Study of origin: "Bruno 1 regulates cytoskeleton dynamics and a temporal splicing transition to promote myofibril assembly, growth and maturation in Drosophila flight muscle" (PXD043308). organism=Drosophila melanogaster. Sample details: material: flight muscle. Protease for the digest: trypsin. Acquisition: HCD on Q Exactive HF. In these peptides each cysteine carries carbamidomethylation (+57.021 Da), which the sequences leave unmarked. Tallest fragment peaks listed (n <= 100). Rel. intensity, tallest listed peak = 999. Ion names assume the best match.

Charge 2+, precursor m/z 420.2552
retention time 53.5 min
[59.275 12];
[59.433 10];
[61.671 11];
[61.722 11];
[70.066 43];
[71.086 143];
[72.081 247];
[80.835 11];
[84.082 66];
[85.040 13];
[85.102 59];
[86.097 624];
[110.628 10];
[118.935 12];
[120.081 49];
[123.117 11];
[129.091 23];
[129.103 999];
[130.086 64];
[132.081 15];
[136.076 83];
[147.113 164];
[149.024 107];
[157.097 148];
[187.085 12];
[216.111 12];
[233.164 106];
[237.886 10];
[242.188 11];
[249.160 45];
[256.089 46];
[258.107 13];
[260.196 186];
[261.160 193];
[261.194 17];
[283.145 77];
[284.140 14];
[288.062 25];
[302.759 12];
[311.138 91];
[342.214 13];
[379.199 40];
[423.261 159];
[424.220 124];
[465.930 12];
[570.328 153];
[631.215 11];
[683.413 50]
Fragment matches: 147.11 = y(1)+, 260.20 = y(2)+, 423.26 = y(3)+, 570.33 = y(4)+, 683.41 = y(5)+, 157.10 = b(2)+, 130.09 = y(1)-NH3+, 129.10 = a(2)+, 242.19 = a(3)+, 233.16 = internal IF-CO, 261.16 = internal IF, 283.15 = internal FY-CO, 311.14 = internal FY, 424.22 = internal IFY, 72.08 = imm V, 84.08 = imm K-NH3, 86.10 = imm L/I, 120.08 = imm F, 136.08 = imm Y
Interpretation: GVIFYLK
Probability: 99%
Close rivals: -
Elemental formula: C43H66N8O9 | Calculated mass: 838.4953 Da | Intensity explained: 82% | Cleavages seen: 5 of 6 | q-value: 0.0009 | Order not fixed by the main ion series: G1-V2